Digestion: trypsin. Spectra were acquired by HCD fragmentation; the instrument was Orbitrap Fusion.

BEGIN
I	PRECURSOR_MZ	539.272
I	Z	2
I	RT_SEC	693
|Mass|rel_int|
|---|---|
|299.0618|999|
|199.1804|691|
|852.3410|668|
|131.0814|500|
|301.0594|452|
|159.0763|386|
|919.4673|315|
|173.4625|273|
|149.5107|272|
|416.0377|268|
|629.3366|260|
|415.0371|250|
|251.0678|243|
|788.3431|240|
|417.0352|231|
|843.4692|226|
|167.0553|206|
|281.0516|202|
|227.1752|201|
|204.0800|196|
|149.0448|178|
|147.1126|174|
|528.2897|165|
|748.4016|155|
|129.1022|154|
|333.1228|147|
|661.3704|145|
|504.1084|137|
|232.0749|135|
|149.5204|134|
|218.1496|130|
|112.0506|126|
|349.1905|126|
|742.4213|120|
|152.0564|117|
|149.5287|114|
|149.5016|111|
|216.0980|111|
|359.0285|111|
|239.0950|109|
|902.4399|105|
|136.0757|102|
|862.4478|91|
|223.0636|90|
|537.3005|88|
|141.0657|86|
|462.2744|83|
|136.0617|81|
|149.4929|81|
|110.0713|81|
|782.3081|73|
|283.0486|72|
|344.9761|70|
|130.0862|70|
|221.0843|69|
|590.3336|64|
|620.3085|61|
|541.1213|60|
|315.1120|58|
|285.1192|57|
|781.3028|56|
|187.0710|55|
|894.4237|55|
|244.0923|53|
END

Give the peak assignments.
131.0814 a2
159.0763 b2
919.4673 y9
147.1126 y1
748.4016 y7
129.1022 y1-H2O
661.3704 y6
218.1496 y2
349.1905 y3
216.0980 b3
902.4399 y9-NH3
862.4478 y8
141.0657 b2-H2O
462.2744 y4
130.0862 y1-NH3
590.3336 y5

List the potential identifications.
* SAGNSAQLMAK (firm)

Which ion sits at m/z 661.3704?
m/z: 661.3704 | Ion: y6 | Description: the last 6 residues (AQLMAK), charge 1+